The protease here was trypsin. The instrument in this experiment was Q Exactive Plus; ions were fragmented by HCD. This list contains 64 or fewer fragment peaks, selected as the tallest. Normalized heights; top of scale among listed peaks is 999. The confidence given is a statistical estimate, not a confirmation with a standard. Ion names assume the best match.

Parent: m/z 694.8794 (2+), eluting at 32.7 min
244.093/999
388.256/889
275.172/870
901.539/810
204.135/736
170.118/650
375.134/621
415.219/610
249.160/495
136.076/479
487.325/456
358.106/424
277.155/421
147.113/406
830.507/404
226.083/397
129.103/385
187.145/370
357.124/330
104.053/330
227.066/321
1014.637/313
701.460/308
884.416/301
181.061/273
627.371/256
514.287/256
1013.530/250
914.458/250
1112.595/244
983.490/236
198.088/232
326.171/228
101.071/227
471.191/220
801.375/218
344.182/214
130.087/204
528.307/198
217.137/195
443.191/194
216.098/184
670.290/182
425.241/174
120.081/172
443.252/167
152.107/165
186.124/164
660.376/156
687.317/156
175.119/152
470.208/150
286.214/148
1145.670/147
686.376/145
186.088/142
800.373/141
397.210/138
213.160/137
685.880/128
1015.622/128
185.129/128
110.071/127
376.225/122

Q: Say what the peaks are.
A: {"y_1": 147.113, "y_2": 204.135, "y_3": 275.172, "y_4": 388.256, "y_5": 487.325, "y_6": 701.460, "y_7": 830.507, "y_8": 901.539, "y_10": 1145.670, "b_2": 244.093, "b_3": 375.134, "y_1-H2O": 129.103, "y_1-NH3": 130.087, "y_2-H2O": 186.124, "b_2-H2O": 226.083, "b_2-NH3": 227.066, "b_3-H2O": 357.124, "b_3-NH3": 358.106, "b_4-H2O": 470.208, "b_4-NH3": 471.191, "b_6-H2O": 670.290, "b_7-H2O": 884.416, "b_8-H2O": 983.490, "a_1": 101.071, "a_2": 216.098, "internal-LA": 185.129, "internal-VL": 213.160, "internal-EK[hydroxyisobutyryl]-H2O": 326.171, "internal-EK[hydroxyisobutyryl]": 344.182, "internal-AEK[hydroxyisobutyryl]-H2O": 397.210, "internal-AEK[hydroxyisobutyryl]": 415.219, "internal-EK[hydroxyisobutyryl]V-H2O": 425.241, "internal-EK[hydroxyisobutyryl]V": 443.252, "internal-AEK[hydroxyisobutyryl]V": 514.287, "internal-LAEK[hydroxyisobutyryl]": 528.307, "M immonium": 104.053}

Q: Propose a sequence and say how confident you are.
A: QDMLAEK[hydroxyisobutyryl]VLAGK
ID confidence: 0.90

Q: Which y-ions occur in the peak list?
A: y1, y2, y3, y4, y5, y6, y7, y8 and y10.

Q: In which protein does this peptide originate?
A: Guanine nucleotide-binding protein G(olf) subunit alpha (Gnal, Q8CGK7), residues 281 to 292.

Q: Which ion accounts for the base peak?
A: The ion at m/z 244.093 is b_2, corresponding to the first 2 residues (QD), charge 1+.

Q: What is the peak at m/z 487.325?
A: The ion at m/z 487.325 is y_5, corresponding to the last 5 residues (VLAGK), charge 1+.